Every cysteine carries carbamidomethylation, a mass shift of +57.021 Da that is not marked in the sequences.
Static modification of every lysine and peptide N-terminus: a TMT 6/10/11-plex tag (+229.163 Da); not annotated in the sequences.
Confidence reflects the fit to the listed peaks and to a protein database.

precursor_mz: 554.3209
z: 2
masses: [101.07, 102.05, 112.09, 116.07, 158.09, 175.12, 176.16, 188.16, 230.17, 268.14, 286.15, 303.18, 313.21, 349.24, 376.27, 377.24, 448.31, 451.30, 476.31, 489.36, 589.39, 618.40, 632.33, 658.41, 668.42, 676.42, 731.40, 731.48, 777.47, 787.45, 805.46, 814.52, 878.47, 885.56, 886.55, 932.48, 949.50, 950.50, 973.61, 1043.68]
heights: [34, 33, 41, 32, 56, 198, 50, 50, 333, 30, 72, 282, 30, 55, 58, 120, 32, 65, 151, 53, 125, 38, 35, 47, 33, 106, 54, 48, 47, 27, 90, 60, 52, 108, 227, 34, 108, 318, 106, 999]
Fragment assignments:
* 175.12 = y1 +R
* 303.18 = y2 +Q
* 632.33 = y5 +LSE
* 731.40 = y6 +V
* 377.24 = b1 +F
* 476.31 = b2 +V
* 589.39 = b3 +L
* 676.42 = b4 +S
* 805.46 = b5 +E
* 158.09 = y1-NH3
* 286.15 = y2-NH3
* 658.41 = b4-H2O
* 787.45 = b5-H2O
* 349.24 = a1
* 448.31 = a2
* 777.47 = a5
* 101.07 = imm(Q)
* 102.05 = imm(E)
* 112.09 = imm(R-NH3)
* 230.17 = intact tag
Top candidate: FVLSEQR
Reliability: 99%
Other candidates: n/a
Modifications: only the fixed ones
Elemental formula: C47[13C]4H83N12[15N]O14
Monoisotopic mass: 1106.6287 Da
Mass error: -1.3 ppm
Bonds covered: 6 of 6
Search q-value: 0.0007
Organism: Nematostella vectensis
Order taken from the database: none

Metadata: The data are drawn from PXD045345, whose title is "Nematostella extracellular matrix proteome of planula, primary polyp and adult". Origin (species): Nematostella vectensis. Experimental condition: material: decellularized mesoglea (extracellular matrix). Digest: trypsin. Tandem mass spectra were obtained on Q Exactive.